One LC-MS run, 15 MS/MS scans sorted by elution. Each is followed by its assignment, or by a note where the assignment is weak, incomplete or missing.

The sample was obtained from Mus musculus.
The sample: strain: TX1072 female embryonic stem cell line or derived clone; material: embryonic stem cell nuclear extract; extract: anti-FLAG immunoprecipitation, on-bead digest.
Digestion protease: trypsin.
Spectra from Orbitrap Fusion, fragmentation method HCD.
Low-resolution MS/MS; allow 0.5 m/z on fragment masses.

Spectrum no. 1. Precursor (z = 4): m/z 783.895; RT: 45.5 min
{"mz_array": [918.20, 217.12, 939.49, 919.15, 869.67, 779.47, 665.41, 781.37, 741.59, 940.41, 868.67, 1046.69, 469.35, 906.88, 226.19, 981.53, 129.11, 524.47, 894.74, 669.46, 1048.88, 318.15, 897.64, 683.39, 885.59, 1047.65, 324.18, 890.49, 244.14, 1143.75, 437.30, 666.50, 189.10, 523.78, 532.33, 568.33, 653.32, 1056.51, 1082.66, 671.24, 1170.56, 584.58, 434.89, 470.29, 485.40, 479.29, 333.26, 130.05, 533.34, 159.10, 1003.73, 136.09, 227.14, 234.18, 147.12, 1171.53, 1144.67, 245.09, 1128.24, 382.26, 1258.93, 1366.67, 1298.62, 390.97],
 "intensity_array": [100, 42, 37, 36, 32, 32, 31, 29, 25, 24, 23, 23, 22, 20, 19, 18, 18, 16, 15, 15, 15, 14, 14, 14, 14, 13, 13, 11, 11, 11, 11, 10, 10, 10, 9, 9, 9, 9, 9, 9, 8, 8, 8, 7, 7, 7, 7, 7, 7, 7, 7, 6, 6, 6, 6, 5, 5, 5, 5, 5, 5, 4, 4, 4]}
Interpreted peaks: 918.20 is y17++; 217.12 is b2; 939.49 is y27+++; 869.67 is y16++; 779.47 is y7; 665.41 is y6; 1046.69 is y10; 469.35 is y4; 906.88 is y26+++ or y27-H3PO4+++; 226.19 is y2-H2O; 129.11 is y1-H2O; 318.15 is b3; 1047.65 is y10 isotope; 244.14 is y2; 1143.75 is y21++; 666.50 is y6 isotope; 189.10 is a2; 523.78 is y10++; 568.33 is y5; 470.29 is y4 isotope; 333.26 is y6++; 147.12 is y1; 1128.24 is b22++; 1258.93 is y12; 1298.62 is b13
Match: SETPGNSSSPQLLPPKSS[Phospho]PDPAVNPVPKPK
Est. probability: 0.70
Alternatives: SETPGNSSSPQLLPPKS[Phospho]SPDPAVNPVPKPK (0.25)

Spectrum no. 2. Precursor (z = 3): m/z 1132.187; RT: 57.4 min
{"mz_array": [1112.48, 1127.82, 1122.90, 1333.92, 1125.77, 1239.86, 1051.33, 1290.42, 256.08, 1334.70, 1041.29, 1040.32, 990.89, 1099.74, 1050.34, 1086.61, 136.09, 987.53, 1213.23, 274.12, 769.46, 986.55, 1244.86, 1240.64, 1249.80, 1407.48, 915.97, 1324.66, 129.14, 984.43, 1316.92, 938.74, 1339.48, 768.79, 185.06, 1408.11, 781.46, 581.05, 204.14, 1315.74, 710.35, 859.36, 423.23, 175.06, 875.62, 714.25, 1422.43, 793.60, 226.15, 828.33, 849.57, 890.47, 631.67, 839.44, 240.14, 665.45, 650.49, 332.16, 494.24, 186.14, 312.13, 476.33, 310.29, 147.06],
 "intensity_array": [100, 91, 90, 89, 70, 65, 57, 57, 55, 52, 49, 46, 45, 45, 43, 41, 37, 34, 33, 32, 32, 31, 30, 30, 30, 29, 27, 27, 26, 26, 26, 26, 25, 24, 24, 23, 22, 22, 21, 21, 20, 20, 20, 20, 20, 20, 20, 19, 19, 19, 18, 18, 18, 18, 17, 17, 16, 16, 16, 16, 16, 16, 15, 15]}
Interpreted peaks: 1333.92 is y25++; 1125.77 is y10; 1239.86 is y23++; 1290.42 is y24++; 256.08 is b3-H2O; 1050.34 is y19++; 136.09 is imm Y; 274.12 is b3; 986.55 is y28+++; 1407.48 is y26++; 1324.66 is y25-H2O++; 129.14 is y1-H2O; 938.74 is y26+++; 185.06 is b2-H2O; 581.05 is b6; 710.35 is b7-H2O; 423.23 is y3; 175.06 is a2; 650.49 is y5; 494.24 is b5; 476.33 is b5-H2O; 310.29 is y2; 147.06 is y1
Match: DSAYGSFSTCSSTPDHTLPKADASSTENILYK selected as M+1
Est. probability: 0.90

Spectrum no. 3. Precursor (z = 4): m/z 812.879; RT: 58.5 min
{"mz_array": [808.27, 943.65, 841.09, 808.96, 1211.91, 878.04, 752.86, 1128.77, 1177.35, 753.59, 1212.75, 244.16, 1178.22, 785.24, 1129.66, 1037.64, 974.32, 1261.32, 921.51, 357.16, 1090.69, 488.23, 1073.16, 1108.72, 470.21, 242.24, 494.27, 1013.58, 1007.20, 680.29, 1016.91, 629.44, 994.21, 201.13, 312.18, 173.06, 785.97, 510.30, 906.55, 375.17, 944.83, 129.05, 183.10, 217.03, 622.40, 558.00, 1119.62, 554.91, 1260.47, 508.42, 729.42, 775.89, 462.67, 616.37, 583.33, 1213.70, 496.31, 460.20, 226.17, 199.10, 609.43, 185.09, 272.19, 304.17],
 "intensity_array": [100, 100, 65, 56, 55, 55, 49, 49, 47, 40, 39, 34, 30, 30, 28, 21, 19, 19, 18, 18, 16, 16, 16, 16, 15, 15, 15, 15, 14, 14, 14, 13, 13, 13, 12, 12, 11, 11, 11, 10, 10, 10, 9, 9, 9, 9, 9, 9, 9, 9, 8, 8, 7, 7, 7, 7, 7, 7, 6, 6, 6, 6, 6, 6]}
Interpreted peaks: no ion series assigned
Match: no peptide assigned

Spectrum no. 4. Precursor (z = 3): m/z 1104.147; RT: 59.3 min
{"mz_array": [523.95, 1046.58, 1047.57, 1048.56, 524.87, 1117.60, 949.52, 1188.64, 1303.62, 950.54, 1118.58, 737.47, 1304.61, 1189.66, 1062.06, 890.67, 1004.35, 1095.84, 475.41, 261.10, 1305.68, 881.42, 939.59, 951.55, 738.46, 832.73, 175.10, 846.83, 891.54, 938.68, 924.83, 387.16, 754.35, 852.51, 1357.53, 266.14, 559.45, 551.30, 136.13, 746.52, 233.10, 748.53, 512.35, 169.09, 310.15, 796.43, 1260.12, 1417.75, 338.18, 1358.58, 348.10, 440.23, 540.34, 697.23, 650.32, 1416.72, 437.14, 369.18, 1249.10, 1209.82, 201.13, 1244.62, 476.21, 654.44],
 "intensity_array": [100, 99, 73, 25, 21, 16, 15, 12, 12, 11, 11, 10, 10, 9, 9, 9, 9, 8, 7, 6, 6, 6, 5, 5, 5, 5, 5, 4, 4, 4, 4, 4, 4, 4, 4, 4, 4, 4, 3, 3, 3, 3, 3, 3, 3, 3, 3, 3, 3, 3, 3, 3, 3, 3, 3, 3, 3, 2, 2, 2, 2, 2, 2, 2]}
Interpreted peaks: 523.95 is y9++; 1046.58 is y9; 1047.57 is y9 isotope; 1117.60 is y10; 949.52 is y8; 1188.64 is y11; 1303.62 is y12; 950.54 is y8 isotope; 1118.58 is y10 isotope; 737.47 is y6; 1304.61 is y12 isotope; 1189.66 is y11 isotope; 1062.06 is b19++; 1004.35 is b18++; 475.41 is y8++; 261.10 is b2; 738.46 is y6 isotope; 175.10 is y1; 387.16 is b4-H2O; 852.51 is y7; 1357.53 is b12; 559.45 is y10++; 551.30 is y4; 136.13 is imm Y; 233.10 is a2; 1417.75 is y13 isotope; 338.18 is y2; 1358.58 is b12 isotope; 348.10 is b3; 697.23 is b6; 650.32 is y5; 1416.72 is y13; 437.14 is y3
Match: MESGYESSERNSSS[Phospho]PVSLDAAPPDSVNVYR
Est. probability: 0.50
Alternatives: MESGYESSERNSSSPVS[Phospho]LDAAPPDSVNVYR (0.25); MESGYESSERNSS[Phospho]SPVSLDAAPPDSVNVYR (0.10)

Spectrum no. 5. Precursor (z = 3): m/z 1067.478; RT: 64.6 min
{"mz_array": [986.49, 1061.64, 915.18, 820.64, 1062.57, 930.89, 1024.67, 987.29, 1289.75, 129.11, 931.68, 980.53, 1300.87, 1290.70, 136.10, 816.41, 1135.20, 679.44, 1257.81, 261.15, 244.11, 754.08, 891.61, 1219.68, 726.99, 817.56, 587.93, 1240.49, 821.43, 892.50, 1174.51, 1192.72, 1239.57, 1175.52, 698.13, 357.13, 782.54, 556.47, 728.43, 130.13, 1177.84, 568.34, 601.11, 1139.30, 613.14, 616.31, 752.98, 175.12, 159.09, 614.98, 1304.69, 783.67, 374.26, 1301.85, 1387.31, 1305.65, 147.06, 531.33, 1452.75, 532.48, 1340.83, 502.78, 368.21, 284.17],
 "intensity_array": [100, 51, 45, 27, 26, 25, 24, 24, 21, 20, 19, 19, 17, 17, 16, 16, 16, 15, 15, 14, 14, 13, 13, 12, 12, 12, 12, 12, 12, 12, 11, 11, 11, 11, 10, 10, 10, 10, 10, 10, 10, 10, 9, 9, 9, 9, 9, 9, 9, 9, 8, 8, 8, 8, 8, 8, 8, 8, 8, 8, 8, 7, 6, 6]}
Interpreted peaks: 986.49 is y27+++; 1061.64 is y10; 1062.57 is y10 isotope; 1024.67 is y28+++; 1289.75 is y12 or b25++; 129.11 is b2; 1300.87 is y23++; 136.10 is imm Y; 816.41 is y7 or b9; 679.44 is y6; 261.15 is y2; 244.11 is b3; 726.99 is y13++; 587.93 is y11++; 1174.51 is y11; 1192.72 is b23++ or y21++; 1239.57 is a13; 1139.30 is b12; 374.26 is y3; 147.06 is y1; 531.33 is y10++; 1452.75 is y13; 502.78 is y9++
Match: GADPSGDSEGHEQGFYLYDLGSTHGTFLNK selected as M+1
Est. probability: 0.85
Alternatives: GADPSGDSEGHEQ[Deamidated]GFYLYDLGSTHGTFLNK (0.05)

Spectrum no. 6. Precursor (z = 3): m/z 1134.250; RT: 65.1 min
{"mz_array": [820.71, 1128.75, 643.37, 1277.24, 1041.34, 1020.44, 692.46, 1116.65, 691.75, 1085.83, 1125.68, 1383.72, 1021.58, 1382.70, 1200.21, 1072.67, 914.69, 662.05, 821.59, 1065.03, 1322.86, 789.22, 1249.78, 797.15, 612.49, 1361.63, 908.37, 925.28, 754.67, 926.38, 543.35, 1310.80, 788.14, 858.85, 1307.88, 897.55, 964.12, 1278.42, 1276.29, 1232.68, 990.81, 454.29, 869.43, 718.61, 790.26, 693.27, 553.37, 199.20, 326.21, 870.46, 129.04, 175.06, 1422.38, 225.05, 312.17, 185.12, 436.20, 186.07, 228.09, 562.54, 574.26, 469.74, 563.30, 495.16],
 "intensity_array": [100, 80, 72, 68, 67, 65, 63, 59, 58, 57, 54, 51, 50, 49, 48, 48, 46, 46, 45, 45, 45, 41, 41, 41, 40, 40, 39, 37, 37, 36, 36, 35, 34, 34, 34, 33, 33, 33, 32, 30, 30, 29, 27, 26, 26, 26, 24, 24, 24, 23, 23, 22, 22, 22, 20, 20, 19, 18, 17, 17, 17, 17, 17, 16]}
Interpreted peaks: 643.37 is y13++; 1383.72 is y14 isotope; 1382.70 is y14; 662.05 is b12++; 797.15 is y16++; 612.49 is b11++; 543.35 is y5; 454.29 is b4; 718.61 is b13++; 326.21 is b3; 175.06 is y1; 225.05 is b2; 436.20 is b4-H2O; 228.09 is y2-H2O or b4++; 469.74 is y9++
Match: SHTQPITTEEVVIAATEPIPASCSGVTHPVTAR selected as M+1
Est. probability: 0.90

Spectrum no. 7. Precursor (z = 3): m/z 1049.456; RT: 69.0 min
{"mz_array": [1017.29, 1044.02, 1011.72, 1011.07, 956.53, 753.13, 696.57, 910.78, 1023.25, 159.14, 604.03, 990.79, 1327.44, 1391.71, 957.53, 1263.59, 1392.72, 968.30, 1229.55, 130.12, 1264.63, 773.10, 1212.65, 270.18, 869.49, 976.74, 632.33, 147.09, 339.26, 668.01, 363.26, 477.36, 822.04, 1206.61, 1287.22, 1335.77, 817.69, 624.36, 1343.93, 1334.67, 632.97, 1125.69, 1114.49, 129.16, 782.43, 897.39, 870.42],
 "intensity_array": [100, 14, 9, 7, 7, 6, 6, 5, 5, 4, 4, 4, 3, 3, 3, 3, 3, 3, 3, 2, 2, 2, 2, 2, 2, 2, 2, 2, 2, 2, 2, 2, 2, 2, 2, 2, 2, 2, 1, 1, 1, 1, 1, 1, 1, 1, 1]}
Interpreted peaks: 1017.29 is precursor-H3PO4+++; 956.53 is y9; 753.13 is y15++; 910.78 is y17++; 159.14 is imm W; 604.03 is y11++; 990.79 is b18-H3PO4++; 1327.44 is b11; 1391.71 is y14; 957.53 is y9 isotope; 1263.59 is y12; 1229.55 is b11-H3PO4; 130.12 is y1-NH3; 1264.63 is y12 isotope; 773.10 is b13-H3PO4++; 1212.65 is b10; 270.18 is b2; 632.33 is y12++; 339.26 is b3-H3PO4; 897.39 is b7
Match: RLS[Phospho]ENNCSLDDWEIGAGHLSSSAFNSEK
Est. probability: 0.85
Alternatives: RLSENNCS[Phospho]LDDWEIGAGHLSSSAFNSEK (0.10)

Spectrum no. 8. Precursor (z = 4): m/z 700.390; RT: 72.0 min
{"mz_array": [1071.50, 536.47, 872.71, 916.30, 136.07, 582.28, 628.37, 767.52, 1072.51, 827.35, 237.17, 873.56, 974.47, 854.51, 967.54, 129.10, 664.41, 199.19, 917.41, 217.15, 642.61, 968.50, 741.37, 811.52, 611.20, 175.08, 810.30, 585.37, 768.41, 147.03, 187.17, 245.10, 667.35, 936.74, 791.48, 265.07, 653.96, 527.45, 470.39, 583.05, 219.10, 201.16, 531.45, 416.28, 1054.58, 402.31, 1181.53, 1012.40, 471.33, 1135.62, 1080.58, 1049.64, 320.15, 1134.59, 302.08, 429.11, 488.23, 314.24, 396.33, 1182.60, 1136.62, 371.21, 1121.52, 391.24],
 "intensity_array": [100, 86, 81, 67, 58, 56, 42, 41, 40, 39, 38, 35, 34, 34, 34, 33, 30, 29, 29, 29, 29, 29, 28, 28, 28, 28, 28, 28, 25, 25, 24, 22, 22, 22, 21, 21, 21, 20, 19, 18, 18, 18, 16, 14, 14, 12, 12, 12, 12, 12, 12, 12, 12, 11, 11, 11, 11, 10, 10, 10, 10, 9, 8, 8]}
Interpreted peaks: 872.71 is y16++; 916.30 is y17++; 136.07 is imm Y; 582.28 is y16+++; 854.51 is b8; 967.54 is b9; 129.10 is y1-H2O; 199.19 is a2; 741.37 is b7; 811.52 is b15++; 147.03 is y1; 653.96 is y12++; 201.16 is y2-NH3; 1054.58 is b10; 402.31 is y4; 1049.64 is y10; 1134.59 is b11-NH3; 314.24 is y3-NH3; 371.21 is b7++
Match: IIAKGEELLSPLN[Deamidated]LEQAAYARDALAK
Est. probability: 0.45
Alternatives: IIAKGEELLSPLNLEQAAYARDALAK selected as M+1 (0.20); IIAKGEELLSPLNLEQ[Deamidated]AAYARDALAK (0.10)

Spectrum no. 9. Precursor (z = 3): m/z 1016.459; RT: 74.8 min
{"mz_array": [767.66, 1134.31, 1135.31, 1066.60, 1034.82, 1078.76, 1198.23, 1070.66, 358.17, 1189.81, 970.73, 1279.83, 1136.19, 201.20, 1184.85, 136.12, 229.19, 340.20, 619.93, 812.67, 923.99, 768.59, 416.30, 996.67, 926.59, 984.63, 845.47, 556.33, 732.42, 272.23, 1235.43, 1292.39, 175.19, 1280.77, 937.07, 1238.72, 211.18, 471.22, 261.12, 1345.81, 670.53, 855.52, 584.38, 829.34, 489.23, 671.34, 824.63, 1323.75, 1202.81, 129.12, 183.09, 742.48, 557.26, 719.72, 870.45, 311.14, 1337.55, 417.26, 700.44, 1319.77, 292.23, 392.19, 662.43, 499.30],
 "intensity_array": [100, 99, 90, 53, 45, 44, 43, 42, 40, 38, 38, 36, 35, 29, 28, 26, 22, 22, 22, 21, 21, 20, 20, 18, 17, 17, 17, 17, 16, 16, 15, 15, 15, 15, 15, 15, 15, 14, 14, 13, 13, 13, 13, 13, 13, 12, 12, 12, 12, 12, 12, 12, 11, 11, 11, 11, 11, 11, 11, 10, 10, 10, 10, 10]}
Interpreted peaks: 767.66 is y13++; 1134.31 is y20++; 1034.82 is y17++; 1070.66 is y18++; 358.17 is b3; 1279.83 is y22++; 201.20 is a2; 136.12 is imm Y; 229.19 is b2; 340.20 is b3-H2O; 926.59 is y8; 556.33 is y4; 175.19 is y1; 211.18 is b2-H2O; 471.22 is b4-H2O; 1345.81 is y23++; 670.53 is y11++; 855.52 is y7; 489.23 is b4; 1202.81 is y10; 742.48 is y6
Match: EVEMYQGAAQYEN[Deamidated]PPHIYALADSMYR
Est. probability: 0.50
Alternatives: EVEMYQGAAQ[Deamidated]YENPPHIYALADSMYR (0.35)

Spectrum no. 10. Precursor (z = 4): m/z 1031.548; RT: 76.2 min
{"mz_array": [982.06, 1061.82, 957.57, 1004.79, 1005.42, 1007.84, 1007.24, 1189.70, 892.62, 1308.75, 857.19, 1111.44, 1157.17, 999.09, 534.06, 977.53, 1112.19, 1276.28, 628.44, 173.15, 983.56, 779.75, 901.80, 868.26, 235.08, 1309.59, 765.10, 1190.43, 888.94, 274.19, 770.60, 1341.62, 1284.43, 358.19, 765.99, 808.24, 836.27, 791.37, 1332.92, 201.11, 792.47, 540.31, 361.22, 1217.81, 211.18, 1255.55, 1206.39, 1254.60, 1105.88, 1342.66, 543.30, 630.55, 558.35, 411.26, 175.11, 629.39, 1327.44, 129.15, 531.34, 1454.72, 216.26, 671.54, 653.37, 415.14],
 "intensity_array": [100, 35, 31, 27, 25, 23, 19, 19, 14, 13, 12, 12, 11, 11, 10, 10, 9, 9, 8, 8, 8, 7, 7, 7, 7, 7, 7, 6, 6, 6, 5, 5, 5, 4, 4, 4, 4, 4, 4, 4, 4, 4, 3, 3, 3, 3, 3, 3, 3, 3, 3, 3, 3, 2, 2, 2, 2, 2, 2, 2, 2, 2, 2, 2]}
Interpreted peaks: 1061.82 is y19++; 1007.24 is precursor-H3PO4++++; 1189.70 is y33+++; 1308.75 is y36+++ or y37-H3PO4+++; 857.19 is y15++; 1111.44 is y31+++; 1157.17 is y32+++; 534.06 is y9++; 977.53 is y17++; 1276.28 is y35+++; 173.15 is a2; 765.10 is y13++; 888.94 is y24+++; 274.19 is y2; 1341.62 is y37+++; 1332.92 is y24++; 201.11 is b2; 540.31 is b5-H2O; 1206.39 is b23++; 1254.60 is b24++; 630.55 is b12++; 558.35 is b5; 411.26 is b4; 175.11 is y1; 1327.44 is y25-H3PO4++
Match: TVPLFPHPSVPSLSPTESKPALQPSPPTS[Phospho]PVRTPLEVR
Est. probability: 0.70
Alternatives: TVPLFPHPSVPSLSPTESKPALQPS[Phospho]PPTSPVRTPLEVR (0.10); TVPLFPHPSVPSLSPTESKPALQPSPPTSPVRT[Phospho]PLEVR (0.10); TVPLFPHPSVPSLSPTESKPALQPSPPT[Phospho]SPVRTPLEVR (0.05)

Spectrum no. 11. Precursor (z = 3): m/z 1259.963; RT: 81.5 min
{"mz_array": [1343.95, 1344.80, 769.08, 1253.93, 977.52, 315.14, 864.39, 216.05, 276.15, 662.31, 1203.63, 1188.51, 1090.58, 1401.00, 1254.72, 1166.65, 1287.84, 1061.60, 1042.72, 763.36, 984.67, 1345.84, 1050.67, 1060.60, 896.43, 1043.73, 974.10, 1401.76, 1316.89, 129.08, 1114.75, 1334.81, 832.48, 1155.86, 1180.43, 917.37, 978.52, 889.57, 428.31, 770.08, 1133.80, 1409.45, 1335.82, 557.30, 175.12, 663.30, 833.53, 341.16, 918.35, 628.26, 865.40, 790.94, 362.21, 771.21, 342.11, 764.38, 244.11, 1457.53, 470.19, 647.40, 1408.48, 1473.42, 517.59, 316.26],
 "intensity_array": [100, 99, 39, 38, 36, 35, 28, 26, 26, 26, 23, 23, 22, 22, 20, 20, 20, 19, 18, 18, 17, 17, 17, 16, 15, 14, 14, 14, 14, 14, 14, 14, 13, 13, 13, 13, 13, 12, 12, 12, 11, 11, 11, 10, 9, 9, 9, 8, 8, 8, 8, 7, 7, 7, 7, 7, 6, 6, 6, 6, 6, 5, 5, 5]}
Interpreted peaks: 1343.95 is b23++; 1253.93 is precursor-H2O+++; 977.52 is y9; 315.14 is b3; 864.39 is y8; 216.05 is b2; 276.15 is y2; 662.31 is y6; 1203.63 is y11; 1090.58 is y10; 1401.00 is b24++; 1287.84 is b22++; 763.36 is y7; 984.67 is b17++; 896.43 is y16-H2O++ or b23+++; 974.10 is y17++; 1316.89 is y23++; 1114.75 is b19++; 1334.81 is y12; 832.48 is b7; 978.52 is y9 isotope; 428.31 is b4; 1335.82 is y12 isotope; 557.30 is b5; 175.12 is y1; 663.30 is y6 isotope; 833.53 is b7 isotope; 865.40 is y8 isotope; 764.38 is y7 isotope; 1457.53 is b25++; 1473.42 is y26++
Match: SQVIEKFEALDIEKAEHMETNMLILTTPSSDTR selected as M+1
Est. probability: 0.90

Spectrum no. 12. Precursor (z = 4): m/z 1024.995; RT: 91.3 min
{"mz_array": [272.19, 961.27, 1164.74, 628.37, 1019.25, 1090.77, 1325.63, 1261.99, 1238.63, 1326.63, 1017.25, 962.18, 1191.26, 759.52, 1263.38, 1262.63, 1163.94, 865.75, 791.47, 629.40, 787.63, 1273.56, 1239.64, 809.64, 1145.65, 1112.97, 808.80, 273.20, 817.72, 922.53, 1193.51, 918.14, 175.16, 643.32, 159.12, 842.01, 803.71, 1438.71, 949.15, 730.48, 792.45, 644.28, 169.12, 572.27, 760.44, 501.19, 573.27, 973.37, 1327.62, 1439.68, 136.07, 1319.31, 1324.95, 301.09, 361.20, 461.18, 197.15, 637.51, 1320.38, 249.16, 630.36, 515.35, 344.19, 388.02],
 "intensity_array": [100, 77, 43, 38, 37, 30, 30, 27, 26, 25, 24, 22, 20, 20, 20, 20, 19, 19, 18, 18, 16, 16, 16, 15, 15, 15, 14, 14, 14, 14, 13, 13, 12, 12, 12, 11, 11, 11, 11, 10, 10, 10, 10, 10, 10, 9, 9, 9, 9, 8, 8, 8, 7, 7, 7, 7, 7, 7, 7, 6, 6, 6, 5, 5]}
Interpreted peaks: 272.19 is y2; 961.27 is y16++; 628.37 is b11-H2O++; 1090.77 is y18++; 1261.99 is y21++; 1163.94 is y19++; 787.63 is b13++; 1273.56 is b11; 809.64 is y20+++; 1145.65 is b10; 1193.51 is b20++; 175.16 is y1; 159.12 is imm W; 842.01 is y21+++; 730.48 is b12++; 136.07 is imm Y; 1319.31 is y22++; 637.51 is b11++; 249.16 is a2; 515.35 is y4
Match: YINFEHNVAGQWNPVFMQPLPEEEIVIRDDQDPR selected as M+1
Est. probability: 0.25
Alternatives: YINFEHNVAGQWNPVFMQ[Deamidated]PLPEEEIVIRDDQDPR (0.05); YINFEHNVAGQWN[Deamidated]PVFMQPLPEEEIVIRDDQDPR (0.05)

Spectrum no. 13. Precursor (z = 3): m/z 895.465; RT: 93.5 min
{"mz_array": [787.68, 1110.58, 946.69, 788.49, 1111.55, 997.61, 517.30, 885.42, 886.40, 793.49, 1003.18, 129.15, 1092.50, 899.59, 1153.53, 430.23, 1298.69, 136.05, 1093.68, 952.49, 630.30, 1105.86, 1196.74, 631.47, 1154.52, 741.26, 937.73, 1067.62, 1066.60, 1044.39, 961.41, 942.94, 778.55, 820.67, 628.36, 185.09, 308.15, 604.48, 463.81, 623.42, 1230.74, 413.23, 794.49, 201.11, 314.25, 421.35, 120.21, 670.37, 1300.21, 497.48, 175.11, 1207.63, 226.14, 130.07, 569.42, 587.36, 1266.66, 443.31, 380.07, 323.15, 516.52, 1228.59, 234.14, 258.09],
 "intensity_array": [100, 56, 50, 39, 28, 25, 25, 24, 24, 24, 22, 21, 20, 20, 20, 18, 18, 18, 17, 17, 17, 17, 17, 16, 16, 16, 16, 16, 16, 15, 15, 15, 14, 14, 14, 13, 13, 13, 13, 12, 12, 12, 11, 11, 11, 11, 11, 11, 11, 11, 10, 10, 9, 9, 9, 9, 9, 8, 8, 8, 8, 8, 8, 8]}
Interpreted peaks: 787.68 is y15++; 1110.58 is b12; 1111.55 is b12 isotope; 997.61 is b11; 517.30 is y5; 793.49 is y7; 1153.53 is y11; 430.23 is y4; 136.05 is imm Y; 630.30 is y6; 1154.52 is y11 isotope; 1066.60 is y10; 604.48 is b13++; 413.23 is y4-NH3; 794.49 is y7 isotope; 670.37 is b7; 175.11 is y1; 1207.63 is b13; 1266.66 is y12
Match: TPPVGMSGQAALPPLLSDSAYLSPSAR selected as M+1
Est. probability: 0.90

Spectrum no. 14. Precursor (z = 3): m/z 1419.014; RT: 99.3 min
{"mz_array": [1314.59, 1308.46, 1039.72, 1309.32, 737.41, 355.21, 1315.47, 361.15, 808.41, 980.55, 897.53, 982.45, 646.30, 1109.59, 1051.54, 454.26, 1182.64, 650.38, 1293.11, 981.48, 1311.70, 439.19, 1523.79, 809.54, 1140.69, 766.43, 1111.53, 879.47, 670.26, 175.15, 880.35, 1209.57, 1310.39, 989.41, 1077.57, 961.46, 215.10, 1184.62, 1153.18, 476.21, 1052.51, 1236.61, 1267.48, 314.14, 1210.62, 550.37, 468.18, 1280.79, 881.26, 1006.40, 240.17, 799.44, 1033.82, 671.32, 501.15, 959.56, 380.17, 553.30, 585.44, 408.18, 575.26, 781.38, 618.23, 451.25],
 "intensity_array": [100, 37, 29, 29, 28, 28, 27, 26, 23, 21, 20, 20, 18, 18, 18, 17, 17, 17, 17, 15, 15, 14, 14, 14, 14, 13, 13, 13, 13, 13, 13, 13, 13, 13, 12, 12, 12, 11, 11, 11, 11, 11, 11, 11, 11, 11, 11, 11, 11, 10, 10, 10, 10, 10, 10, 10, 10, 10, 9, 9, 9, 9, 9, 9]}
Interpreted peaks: 1314.59 is y37+++; 1308.46 is y24++; 361.15 is y3; 646.30 is y6; 454.26 is a5; 650.38 is b7-H2O; 1523.79 is b15; 766.43 is y14++; 1111.53 is b11; 175.15 is y1; 961.46 is y9; 215.10 is b2; 476.21 is y4; 1236.61 is y11; 314.14 is b3; 553.30 is b6; 575.26 is y5; 781.38 is b8
Match: VDVPAADLSDQVPDTDSETRIILQGSPVVQM[Oxidation]AEDAVDGER selected as M+1
Est. probability: 0.60
Alternatives: VDVPAADLSDQVPDTDSETRIILQ[Deamidated]GSPVVQM[Oxidation]AEDAVDGER (0.25)

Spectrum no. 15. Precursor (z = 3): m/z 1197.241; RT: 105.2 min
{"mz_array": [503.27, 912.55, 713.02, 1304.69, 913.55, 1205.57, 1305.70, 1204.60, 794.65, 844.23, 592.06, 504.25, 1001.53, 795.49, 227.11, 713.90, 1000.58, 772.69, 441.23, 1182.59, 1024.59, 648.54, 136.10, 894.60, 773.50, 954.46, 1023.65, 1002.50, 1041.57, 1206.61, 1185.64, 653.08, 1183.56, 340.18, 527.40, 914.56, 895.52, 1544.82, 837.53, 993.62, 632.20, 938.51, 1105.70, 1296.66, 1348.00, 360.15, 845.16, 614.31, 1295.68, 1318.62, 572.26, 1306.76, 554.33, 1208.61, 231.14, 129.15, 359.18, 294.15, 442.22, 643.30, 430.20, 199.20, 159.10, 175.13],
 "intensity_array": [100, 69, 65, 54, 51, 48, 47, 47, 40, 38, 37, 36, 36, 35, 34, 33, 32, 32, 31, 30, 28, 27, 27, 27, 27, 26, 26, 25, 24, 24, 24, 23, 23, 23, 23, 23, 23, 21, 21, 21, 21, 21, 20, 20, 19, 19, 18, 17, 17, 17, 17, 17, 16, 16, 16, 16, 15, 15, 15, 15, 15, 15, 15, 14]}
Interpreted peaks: 503.27 is b5; 912.55 is y7; 713.02 is b14++; 913.55 is y7 isotope; 1204.60 is y9; 794.65 is b15++; 844.23 is b16++; 592.06 is b12++; 504.25 is b5 isotope; 1001.53 is y16++; 227.11 is b2-NH3; 772.69 is y12++; 441.23 is y3; 1182.59 is b12; 1024.59 is y8-NH3; 648.54 is b13++; 136.10 is imm Y; 894.60 is b17++ or y7-H2O; 954.46 is b10; 1023.65 is b19++; 1041.57 is y8; 1183.56 is b12 isotope; 527.40 is b11++; 1295.68 is b13; 1318.62 is y21++; 554.33 is y4; 129.15 is y1-H2O; 294.15 is y2
Match: SRGSDPPAADVEIEYVTEEPEIYEPNFIFFK selected as M+1
Est. probability: 0.75
Alternatives: SRGSDPPAADVEIEYVTEEPEIYEPN[Deamidated]FIFFK (0.10)